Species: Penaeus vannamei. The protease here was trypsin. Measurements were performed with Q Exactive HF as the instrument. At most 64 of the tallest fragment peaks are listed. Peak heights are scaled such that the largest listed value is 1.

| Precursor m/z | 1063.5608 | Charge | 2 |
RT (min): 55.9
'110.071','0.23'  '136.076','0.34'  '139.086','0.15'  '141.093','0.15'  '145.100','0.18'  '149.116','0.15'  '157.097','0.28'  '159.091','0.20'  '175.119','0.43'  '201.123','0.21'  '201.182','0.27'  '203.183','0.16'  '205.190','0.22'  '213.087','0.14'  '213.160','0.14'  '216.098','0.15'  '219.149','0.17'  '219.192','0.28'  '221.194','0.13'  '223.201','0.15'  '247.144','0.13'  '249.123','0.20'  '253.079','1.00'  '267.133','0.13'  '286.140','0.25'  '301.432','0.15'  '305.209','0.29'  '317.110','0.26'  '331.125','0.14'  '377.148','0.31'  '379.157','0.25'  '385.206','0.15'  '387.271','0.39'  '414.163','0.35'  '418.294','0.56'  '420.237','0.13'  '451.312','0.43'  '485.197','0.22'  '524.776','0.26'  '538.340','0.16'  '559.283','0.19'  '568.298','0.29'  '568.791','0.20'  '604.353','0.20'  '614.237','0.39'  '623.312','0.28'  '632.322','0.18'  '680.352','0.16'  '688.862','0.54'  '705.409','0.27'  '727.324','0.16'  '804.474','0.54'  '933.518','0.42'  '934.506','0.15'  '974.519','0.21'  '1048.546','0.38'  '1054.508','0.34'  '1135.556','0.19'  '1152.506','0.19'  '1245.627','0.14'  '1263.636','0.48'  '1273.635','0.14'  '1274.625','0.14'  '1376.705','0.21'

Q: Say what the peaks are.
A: y2-H2O (249.123), y2 (267.133), internal DGI (286.140), internal DSQ (331.125), internal LVDG (385.206), b1 (418.294), b3 (604.353), b4 (705.409), b5 (804.474), b6 (933.518), y9-NH3 (974.519), b7 (1048.546), b9-H2O (1245.627), b9 (1263.636), b10 (1376.705)

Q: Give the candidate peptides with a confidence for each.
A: [iTRAQ8plex]-LGETVEDSQLVDGIVFT
Reliability: confident

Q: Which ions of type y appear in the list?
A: y2.

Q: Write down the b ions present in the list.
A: b1, b3, b4, b5, b6, b7, b9 and b10.

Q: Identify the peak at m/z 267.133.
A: You are looking at y2 at m/z 267.133, which corresponds to the last 2 residues (FT), charge 1+.

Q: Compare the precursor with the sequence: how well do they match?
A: Error in ppm: -1.3 (calculated m/z 1063.5621).